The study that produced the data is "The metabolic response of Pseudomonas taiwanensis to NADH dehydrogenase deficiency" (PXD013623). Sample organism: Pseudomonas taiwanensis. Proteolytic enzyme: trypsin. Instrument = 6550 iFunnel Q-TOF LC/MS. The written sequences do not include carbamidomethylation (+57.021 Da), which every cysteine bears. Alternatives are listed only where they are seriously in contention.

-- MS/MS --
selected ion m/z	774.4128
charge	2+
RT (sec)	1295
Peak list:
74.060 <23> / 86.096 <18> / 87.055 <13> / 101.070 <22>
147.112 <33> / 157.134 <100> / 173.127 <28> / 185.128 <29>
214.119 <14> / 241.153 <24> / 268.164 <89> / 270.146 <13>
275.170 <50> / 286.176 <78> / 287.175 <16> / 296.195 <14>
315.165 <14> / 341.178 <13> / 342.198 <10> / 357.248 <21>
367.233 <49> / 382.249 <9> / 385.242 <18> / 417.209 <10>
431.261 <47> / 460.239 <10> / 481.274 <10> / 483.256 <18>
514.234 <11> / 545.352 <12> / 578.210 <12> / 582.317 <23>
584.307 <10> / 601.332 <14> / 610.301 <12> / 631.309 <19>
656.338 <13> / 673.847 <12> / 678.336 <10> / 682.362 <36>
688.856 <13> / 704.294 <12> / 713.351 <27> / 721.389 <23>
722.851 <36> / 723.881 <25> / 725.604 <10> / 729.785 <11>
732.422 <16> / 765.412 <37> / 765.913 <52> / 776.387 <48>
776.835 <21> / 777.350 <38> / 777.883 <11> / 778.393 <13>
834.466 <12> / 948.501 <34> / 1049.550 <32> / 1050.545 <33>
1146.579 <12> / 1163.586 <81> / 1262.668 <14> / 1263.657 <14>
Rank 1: ALTVNTN[Deamidated]TTSLGVQK [fair, 70%]
Peaks accounted for:
| m/z | ion |
|---|---|
| 74.060 | imm T |
| 86.096 | imm L/I |
| 87.055 | imm N |
| 101.070 | imm Q |
| 147.112 | y1 |
| 157.134 | a2 |
| 185.128 | b2 |
| 214.119 | internal VN |
| 268.164 | b3-H2O |
| 275.170 | y2 |
| 286.176 | b3 |
| 315.165 | internal TVN |
| 357.248 | a4 |
| 367.233 | b4-H2O |
| 385.242 | b4 |
| 431.261 | y4 |
| 481.274 | b5-H2O |
| 582.317 | b6-H2O |
| 673.847 | y13-NH3++ |
| 682.362 | y13++ |
| 732.422 | y7 |
| 765.412 | parent-H2O++ |
| 765.913 | parent-NH3++ |
| 948.501 | y9 |
| 1049.550 | y10 |
| 1050.545 | y10 M+1 |
| 1146.579 | y11-NH3 |
| 1163.586 | y11 |
| 1262.668 | y12 |